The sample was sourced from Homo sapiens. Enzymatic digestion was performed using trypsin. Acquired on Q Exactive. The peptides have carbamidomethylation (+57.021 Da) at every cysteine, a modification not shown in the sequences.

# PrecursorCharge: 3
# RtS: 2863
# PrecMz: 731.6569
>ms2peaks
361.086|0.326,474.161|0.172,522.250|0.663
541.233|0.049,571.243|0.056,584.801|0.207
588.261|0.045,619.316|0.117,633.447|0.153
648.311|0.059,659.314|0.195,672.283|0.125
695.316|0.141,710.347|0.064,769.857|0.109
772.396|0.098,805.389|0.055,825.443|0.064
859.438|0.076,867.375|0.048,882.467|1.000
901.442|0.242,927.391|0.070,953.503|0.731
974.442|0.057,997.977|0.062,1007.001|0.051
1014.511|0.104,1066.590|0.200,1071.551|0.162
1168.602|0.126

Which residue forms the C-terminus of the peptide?
Lysine, written K.

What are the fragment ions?
522.250 [y4], 659.314 [y5], 772.396 [y6], 901.442 [y7], 1014.511 [y8], 1071.551 [y9], 1168.602 [y10], 584.801 [y10^2+], 672.283 [b7], 619.316 [y11-98^2+], 769.857 [y13-98^2+], 805.389 [y14-98^2+], 927.391 [b9-98]

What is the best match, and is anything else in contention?
TPSAEADWS[Phospho]PGLELHPDYK
Conf.: secure, 98%